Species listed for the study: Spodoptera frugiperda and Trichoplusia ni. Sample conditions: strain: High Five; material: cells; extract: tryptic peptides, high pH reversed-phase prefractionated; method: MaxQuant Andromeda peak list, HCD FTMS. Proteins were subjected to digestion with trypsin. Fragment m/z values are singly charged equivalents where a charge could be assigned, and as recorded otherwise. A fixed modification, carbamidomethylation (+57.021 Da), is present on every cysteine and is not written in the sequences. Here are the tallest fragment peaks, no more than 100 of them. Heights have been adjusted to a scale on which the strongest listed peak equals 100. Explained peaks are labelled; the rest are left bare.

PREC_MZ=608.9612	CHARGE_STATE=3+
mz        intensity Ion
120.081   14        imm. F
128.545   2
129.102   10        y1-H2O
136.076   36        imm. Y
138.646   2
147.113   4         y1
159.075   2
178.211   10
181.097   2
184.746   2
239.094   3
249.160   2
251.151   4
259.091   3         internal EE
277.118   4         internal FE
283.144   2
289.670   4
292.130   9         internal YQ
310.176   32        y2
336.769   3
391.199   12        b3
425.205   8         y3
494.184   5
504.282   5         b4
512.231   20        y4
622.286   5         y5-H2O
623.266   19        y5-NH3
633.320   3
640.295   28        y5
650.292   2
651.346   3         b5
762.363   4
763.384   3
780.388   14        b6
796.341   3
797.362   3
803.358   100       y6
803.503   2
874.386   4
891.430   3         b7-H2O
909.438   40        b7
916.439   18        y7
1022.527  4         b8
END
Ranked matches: {"FKDIFEEIYQSDYK": "99%"}
Modifications: none; Elemental formula: C86H121N17O27; Calculated mass: 1823.8618 Da; Cleavages seen: 11 of 13